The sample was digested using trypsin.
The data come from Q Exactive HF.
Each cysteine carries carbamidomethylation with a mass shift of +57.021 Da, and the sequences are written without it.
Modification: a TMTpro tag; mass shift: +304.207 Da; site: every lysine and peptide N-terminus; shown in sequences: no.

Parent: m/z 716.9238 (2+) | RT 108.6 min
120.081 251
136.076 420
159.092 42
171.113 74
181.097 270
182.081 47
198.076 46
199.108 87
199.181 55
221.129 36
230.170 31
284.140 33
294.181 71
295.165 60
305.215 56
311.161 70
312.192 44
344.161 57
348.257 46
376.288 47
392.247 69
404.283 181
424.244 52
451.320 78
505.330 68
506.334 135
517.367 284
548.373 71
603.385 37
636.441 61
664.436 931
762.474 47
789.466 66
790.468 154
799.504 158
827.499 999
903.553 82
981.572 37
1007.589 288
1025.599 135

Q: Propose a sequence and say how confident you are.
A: VLFYPTLLY [secure]

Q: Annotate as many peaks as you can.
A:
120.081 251 immonium F
136.076 420 immonium Y
159.092 42 none
171.113 74 internal PT-28
181.097 270 internal PT-18
182.081 47 y1
198.076 46 none
199.108 87 internal PT
199.181 55 none
221.129 36 none
230.170 31 none
284.140 33 none
294.181 71 internal PTL-18
295.165 60 y2
305.215 56 cleaved tag
311.161 70 none
312.192 44 internal PTL
344.161 57 none
348.257 46 none
376.288 47 a1
392.247 69 none
404.283 181 b1
424.244 52 none
451.320 78 none
505.330 68 none
506.334 135 none
517.367 284 b2
548.373 71 none
603.385 37 none
636.441 61 a3
664.436 931 b3
762.474 47 none
789.466 66 none
790.468 154 none
799.504 158 a4
827.499 999 b4
903.553 82 none
981.572 37 none
1007.589 288 b6-18
1025.599 135 b6

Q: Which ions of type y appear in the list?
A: y1 and y2.

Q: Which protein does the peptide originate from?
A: Phosphatidylglycerophosphatase and protein-tyrosine phosphatase 1 (Ptpmt1, P0C089), residues 14 to 22.

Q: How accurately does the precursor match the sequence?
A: The deviation from the calculated m/z of 716.9242 is -0.5 ppm.